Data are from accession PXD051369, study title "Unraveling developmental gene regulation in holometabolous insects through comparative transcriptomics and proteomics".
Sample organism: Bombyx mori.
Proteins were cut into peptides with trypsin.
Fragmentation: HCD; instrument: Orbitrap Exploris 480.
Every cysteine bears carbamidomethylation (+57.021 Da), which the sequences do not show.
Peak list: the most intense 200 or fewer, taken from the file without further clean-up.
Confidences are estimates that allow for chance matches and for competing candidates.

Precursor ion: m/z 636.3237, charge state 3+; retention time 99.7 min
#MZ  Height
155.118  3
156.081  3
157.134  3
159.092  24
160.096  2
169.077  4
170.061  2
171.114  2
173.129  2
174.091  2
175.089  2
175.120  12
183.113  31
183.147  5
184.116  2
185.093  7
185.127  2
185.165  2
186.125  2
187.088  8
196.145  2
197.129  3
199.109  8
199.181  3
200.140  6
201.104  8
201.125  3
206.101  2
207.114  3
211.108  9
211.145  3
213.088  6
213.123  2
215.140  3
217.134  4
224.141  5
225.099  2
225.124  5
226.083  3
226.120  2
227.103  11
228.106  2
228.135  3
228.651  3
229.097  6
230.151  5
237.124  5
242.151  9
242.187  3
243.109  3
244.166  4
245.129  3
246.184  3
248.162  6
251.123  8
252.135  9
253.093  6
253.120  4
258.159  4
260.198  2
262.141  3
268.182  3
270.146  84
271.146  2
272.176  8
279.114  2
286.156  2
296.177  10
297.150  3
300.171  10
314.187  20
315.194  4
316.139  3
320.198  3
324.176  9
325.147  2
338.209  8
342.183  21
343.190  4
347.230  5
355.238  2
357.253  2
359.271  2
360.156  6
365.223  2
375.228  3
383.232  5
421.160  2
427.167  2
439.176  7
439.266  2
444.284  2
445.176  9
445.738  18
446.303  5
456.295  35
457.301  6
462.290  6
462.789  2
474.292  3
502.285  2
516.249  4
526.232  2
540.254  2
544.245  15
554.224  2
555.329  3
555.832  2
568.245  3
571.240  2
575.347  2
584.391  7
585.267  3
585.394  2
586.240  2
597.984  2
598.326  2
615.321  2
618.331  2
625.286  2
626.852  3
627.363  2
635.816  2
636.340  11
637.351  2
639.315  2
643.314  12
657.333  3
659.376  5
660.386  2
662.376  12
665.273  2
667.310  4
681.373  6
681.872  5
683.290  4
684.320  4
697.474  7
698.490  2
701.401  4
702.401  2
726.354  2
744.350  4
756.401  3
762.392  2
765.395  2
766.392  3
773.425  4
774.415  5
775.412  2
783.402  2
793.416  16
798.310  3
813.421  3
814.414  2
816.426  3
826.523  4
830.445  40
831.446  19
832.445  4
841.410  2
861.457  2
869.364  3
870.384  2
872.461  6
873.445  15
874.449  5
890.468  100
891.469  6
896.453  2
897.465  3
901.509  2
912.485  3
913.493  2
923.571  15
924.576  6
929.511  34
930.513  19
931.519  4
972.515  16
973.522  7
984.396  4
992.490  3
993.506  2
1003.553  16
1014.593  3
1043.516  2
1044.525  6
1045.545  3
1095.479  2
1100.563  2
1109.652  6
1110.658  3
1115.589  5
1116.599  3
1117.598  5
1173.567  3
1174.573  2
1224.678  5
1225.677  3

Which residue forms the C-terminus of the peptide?
Arginine, R.

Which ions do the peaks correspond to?
y1 = 175.120; y4 = 456.295; y4 2+ = 228.651; y5 = 584.391; y6 = 697.474; y7 = 826.523; y8 = 923.571; y8 2+ = 462.290; y9 = 1109.652; y9 2+ = 555.329; y10 = 1224.678; y11 2+ = 681.373; y12 2+ = 774.415; y14 3+ = 597.984; b2 = 213.088; b3 = 360.156; b5 = 683.290; b7 = 984.396; y4-NH3 = 439.266; a2 = 185.093; imm(W) = 159.092; imm(W) M+1 = 160.096; y4 M+1 = 457.301; y8 2+ M+1 = 462.789; y9 2+ M+1 = 555.832; y5 M+1 = 585.394; y11 2+ M+1 = 681.872; y8 M+1 = 924.576; y9 M+1 = 1110.658; y10 M+1 = 1225.677

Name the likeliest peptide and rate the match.
  DPFWHDWPELKPIAR (0.99)